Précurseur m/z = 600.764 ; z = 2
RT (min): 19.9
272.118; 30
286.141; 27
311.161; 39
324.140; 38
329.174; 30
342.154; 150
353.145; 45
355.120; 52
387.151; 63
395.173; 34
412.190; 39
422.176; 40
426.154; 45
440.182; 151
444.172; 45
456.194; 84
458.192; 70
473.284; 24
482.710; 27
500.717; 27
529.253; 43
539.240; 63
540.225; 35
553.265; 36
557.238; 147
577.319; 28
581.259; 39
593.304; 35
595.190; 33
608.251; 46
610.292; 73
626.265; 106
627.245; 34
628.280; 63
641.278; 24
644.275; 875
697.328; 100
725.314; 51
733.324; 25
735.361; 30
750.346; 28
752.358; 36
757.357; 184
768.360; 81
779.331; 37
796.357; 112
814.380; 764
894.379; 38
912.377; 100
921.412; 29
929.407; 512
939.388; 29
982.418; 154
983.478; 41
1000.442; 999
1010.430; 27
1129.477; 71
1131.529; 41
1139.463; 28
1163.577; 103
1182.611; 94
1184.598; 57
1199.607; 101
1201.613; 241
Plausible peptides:
#1 AEADGLSTNHW (0.99)
Elemental formula: C51H73N15O19; Share of listed intensity explained: 71%; Cleavages seen: 9 of 10; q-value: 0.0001; Source protein: N-acetyl-D-glucosamine kinase (NAGK, Q9UJ70); Taxon: Homo sapiens; Order not fixed by the main ion series: H10-W11
Fragment matches: 1000.442 (y9); 644.275 (b7); 814.380 (y7); 929.407 (y8); 757.357 (y6); 982.418 (y9-H2O); 440.182 (internal STNH); 342.154 (y2); 557.238 (b6); 796.357 (y7-H2O); 626.265 (b7-H2O); 912.377 (y8-NH3); 456.194 (y3); 1129.477 (y10); 387.151 (b4); 539.240 (b6-H2O); 426.154 (b5-H2O); 444.172 (b5); 529.253 (a6); 324.140 (y2-H2O); 540.225 (y4-NH3); 627.245 (y5-NH3); 272.118 (b3); 500.717 (y9++); 286.141 (internal DGL)

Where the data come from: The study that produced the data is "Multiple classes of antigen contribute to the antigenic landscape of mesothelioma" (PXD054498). Species sampled: Homo sapiens. No enzymatic digestion preceded the measurement of these peptides. These spectra were measured on Bruker Daltonics timsTOF series.